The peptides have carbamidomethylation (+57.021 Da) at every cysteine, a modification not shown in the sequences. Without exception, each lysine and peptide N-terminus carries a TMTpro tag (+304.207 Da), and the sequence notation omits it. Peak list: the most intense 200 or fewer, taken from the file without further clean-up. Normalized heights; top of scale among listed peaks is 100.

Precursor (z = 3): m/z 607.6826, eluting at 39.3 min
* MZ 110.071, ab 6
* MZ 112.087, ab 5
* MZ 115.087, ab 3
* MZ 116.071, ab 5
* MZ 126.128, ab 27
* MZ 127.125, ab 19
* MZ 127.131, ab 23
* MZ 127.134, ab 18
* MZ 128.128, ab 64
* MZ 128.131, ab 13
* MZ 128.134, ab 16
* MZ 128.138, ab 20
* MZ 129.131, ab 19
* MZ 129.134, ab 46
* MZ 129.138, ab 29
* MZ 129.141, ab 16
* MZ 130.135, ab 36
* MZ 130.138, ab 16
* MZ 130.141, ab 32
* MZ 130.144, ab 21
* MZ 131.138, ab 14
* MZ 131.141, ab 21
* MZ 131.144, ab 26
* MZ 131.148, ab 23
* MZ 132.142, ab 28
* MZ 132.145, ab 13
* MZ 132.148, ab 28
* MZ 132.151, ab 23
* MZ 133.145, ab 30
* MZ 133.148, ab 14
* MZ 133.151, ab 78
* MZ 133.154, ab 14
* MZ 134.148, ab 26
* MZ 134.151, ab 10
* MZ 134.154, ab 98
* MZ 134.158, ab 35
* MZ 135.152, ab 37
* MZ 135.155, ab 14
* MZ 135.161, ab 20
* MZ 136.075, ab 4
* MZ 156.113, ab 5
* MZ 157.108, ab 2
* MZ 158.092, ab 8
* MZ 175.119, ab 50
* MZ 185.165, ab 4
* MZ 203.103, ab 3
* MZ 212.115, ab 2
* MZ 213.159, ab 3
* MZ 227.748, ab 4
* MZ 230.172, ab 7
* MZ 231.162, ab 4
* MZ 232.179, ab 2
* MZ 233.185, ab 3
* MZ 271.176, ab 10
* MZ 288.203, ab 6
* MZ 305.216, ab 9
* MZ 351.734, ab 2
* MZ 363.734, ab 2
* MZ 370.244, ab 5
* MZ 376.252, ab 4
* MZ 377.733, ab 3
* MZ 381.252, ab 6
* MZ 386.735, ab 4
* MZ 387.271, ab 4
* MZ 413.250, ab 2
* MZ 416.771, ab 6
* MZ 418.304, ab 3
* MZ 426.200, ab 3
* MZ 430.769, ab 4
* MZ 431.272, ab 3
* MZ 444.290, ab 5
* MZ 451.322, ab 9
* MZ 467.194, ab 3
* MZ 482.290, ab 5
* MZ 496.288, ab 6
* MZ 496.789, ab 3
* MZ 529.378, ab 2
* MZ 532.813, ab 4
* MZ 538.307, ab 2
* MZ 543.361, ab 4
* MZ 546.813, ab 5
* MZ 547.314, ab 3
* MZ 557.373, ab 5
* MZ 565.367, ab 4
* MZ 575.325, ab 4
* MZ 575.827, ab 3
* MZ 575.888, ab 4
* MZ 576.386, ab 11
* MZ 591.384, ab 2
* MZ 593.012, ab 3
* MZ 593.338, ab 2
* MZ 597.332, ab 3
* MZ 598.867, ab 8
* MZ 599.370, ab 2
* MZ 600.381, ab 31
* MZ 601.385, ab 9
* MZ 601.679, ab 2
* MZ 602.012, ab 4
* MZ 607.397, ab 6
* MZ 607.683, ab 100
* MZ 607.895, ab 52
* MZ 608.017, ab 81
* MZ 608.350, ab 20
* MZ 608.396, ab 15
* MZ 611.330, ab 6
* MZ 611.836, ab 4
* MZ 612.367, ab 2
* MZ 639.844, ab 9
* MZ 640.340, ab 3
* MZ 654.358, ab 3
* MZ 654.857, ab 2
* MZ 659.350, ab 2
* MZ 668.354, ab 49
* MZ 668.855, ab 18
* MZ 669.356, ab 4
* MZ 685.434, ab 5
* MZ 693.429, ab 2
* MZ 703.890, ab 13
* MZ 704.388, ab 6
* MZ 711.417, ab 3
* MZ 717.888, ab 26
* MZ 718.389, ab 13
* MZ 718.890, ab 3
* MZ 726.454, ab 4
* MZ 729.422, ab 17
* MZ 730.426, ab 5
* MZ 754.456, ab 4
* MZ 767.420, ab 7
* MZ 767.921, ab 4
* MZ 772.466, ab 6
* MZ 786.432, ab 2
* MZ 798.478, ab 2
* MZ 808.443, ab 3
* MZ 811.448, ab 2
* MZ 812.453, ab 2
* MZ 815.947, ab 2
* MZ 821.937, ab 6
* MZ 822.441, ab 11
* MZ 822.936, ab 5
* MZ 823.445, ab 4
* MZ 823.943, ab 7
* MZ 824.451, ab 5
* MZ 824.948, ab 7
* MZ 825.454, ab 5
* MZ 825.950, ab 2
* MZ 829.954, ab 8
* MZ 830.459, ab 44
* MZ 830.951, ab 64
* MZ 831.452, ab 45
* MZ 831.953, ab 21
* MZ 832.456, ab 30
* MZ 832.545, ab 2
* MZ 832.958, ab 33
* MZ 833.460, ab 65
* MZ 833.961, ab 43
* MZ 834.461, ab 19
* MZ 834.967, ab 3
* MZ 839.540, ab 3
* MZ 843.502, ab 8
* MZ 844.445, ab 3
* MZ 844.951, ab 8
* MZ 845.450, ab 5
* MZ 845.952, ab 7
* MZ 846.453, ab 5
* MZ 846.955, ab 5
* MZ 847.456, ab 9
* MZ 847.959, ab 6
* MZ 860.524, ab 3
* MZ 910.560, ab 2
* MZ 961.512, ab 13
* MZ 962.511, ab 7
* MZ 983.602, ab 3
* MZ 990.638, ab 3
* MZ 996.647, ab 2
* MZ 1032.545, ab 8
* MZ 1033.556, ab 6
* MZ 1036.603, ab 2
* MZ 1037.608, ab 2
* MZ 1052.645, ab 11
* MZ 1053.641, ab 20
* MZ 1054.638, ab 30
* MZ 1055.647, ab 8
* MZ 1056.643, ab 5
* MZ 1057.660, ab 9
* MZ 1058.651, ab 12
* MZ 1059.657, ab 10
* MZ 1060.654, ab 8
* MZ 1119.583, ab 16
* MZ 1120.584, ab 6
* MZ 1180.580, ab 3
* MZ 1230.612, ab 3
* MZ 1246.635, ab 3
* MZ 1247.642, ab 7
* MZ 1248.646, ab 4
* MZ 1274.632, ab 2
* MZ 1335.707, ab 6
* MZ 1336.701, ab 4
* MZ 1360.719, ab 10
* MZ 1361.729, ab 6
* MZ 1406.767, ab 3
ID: RLQSAMTEGGVVLR
Assignment confidence: confident, 99%
Lower-ranked matches: nothing close
Explained intensity: 65%
Protein's organism: Homo sapiens
Observed mass: 1820.026 Da
Order taken from the database: none
Fragment annotation:
- y1, 175.119
- y2, 288.203
- y3, 387.271
- y5, 543.361
- y6, 600.381
- y7, 729.422
- y9, 961.512
- y10, 1032.545
- y11, 1119.583
- y12, 1247.642
- y13, 1360.719
- b1++, 231.162
- b3++, 351.734
- b5, 860.524
- b5++, 430.769
- b6++, 496.288
- b7++, 546.813
- b8++, 611.330
- b9++, 639.844
- b10, 1335.707
- b10++, 668.354
- b11++, 717.888
- b12++, 767.420
- y1-H2O, 157.108
- y1-NH3, 158.092
- y2-NH3, 271.176
- y3-NH3, 370.244
- y7-H2O, 711.417
- y12-NH3, 1230.612
- b2-NH3, 557.373
- b3-NH3, 685.434
- b4-NH3, 772.466
- b4-NH3++, 386.735
- b5-NH3, 843.502
- b10-H2O++, 659.350
- precursor-H2O+++, 601.679
- precursor-NH3+++, 602.012
- precursor+++, 607.683
- internal-VL-CO, 185.165
- internal-VL, 213.159
- imm R-NH3, 112.087
- cleaved tag, 305.216
- reporter ion, 126.128
- reporter ion, 127.125
- reporter ion, 127.131
- reporter ion, 127.134
- reporter ion, 128.128
- reporter ion, 128.131
- reporter ion, 128.134
- reporter ion, 128.138
- reporter ion, 129.131
- reporter ion, 129.134
- reporter ion, 129.138
- reporter ion, 129.141
- reporter ion, 130.135
- reporter ion, 130.138
- reporter ion, 130.141
- reporter ion, 130.144
- reporter ion, 131.138
- reporter ion, 131.141
- reporter ion, 131.144
- reporter ion, 131.148
- reporter ion, 132.142
- reporter ion, 132.145
- reporter ion, 132.148
- reporter ion, 132.151
- reporter ion, 133.145
- reporter ion, 133.148
- reporter ion, 133.151
- reporter ion, 133.154
- reporter ion, 134.148
- reporter ion, 134.151
- reporter ion, 134.154
- reporter ion, 134.158
- reporter ion, 135.152
- reporter ion, 135.155
- reporter ion, 135.161
- b5++ iso1, 431.272
- b6++ iso1, 496.789
- b7++ iso1, 547.314
- y6 iso1, 601.385
- precursor+++ iso1, 608.017
- precursor+++ iso2, 608.350
- b8++ iso1, 611.836
- b9++ iso1, 640.340
- b10++ iso1, 668.855
- b10++ iso2, 669.356
- b11++ iso1, 718.389
- b11++ iso2, 718.890
- y7 iso1, 730.426
- b12++ iso1, 767.921
- y9 iso1, 962.511
- y10 iso1, 1033.556
- y11 iso1, 1120.584
- y12 iso1, 1248.646
- b10 iso1, 1336.701
- y13 iso1, 1361.729

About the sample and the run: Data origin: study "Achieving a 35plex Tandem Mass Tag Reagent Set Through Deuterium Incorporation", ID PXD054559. The sample was taken from Homo sapiens. Recorded for this sample: material: cells. Protease used: trypsin. Fragmented by HCD.